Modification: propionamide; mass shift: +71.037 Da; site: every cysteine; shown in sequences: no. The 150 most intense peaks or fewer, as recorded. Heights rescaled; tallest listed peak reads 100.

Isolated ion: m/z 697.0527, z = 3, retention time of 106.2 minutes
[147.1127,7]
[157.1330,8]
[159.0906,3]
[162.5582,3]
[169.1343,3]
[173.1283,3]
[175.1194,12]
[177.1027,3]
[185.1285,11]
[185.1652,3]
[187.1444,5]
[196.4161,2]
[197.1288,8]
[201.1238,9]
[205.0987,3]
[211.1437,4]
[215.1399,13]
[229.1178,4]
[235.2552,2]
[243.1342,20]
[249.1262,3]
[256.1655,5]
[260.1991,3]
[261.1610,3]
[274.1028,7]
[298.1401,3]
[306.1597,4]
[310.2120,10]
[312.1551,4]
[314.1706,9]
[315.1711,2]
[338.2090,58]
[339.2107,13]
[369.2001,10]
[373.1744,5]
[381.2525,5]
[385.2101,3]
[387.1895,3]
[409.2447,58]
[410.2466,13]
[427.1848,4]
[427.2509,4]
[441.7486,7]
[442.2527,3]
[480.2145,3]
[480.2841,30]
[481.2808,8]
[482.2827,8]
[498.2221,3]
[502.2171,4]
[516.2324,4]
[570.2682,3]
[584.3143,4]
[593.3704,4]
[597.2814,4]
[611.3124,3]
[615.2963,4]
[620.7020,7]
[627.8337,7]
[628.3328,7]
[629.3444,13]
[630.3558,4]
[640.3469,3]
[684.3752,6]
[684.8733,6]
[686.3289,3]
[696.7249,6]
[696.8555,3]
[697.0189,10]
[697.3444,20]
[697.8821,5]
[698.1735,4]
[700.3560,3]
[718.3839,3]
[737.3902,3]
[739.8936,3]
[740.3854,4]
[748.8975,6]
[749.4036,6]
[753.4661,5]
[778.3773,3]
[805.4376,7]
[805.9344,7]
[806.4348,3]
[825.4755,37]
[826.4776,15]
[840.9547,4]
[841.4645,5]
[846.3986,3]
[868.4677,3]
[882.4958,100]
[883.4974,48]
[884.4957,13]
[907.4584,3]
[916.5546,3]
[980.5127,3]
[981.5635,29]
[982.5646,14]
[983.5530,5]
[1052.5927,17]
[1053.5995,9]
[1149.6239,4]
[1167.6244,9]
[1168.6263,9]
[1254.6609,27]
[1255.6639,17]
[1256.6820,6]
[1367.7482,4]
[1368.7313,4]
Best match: [Gln->pyro-Glu]-QLLAALEISDAVGPVFLGHR
How sure: 99%
PTMs: cyclisation to pyroglutamate on the N-terminus
Theoretical neutral mass: 2088.1368 Da
Mass error: -0.2 ppm
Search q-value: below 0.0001
Protein match: Dynamin-binding protein (DNMBP, Q6XZF7)
Protein's organism: Homo sapiens
Measured neutral mass: 2088.136 Da
Stretches of unproven order: Q1-L3, P14-V15, F16-L17, G18-H19
Annotation: int. LA-28 = 157.1330, int. IS-28 = 173.1283, y(1) = 175.1194, int. LA = 185.1285, a(2) = 197.1288, int. IS = 201.1238, int. LE-28 = 215.1399, int. LE = 243.1342, int. LAA = 256.1655, int. FL = 261.1610, int. SDA = 274.1028, a(3) = 310.2120, int. ALE = 314.1706, int. ALE M+1 = 315.1711, b(3) = 338.2090, b(3) M+1 = 339.2107, y(3) = 369.2001, int. SDAV = 373.1744, a(4) = 381.2525, int. AALE = 385.2101, int. ISDA = 387.1895, b(4) = 409.2447, b(4) M+1 = 410.2466, y(8)^2 = 441.7486, y(8)^2 M+1 = 442.2527, b(5) = 480.2841, y(11)^2 = 584.3143, b(6) = 593.3704, y(12)^2 = 627.8337, y(12)^2 M+1 = 628.3328, y(5) = 629.3444, y(13)^2 = 684.3752, y(13)^2 M+1 = 684.8733, y(14)-18^2 = 739.8936, y(14)-17^2 = 740.3854, y(14)^2 = 748.8975, y(14)^2 M+1 = 749.4036, y(15)^2 = 805.4376, y(15)^2 M+1 = 805.9344, y(15)^2 M+2 = 806.4348, y(7) = 825.4755, y(7) M+1 = 826.4776, y(16)^2 = 840.9547, y(8) = 882.4958, y(8) M+1 = 883.4974, y(8) M+2 = 884.4957, y(9) = 981.5635, y(9) M+1 = 982.5646, y(10) = 1052.5927, y(10) M+1 = 1053.5995, y(11)-18 = 1149.6239, y(11) = 1167.6244, y(11) M+1 = 1168.6263, y(12) = 1254.6609, y(12) M+1 = 1255.6639, y(13) = 1367.7482

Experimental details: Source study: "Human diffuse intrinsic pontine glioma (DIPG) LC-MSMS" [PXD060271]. organism=Homo sapiens. Proteins were digested with trypsin. The instrument was Q Exactive HF, and the fragmentation method was HCD.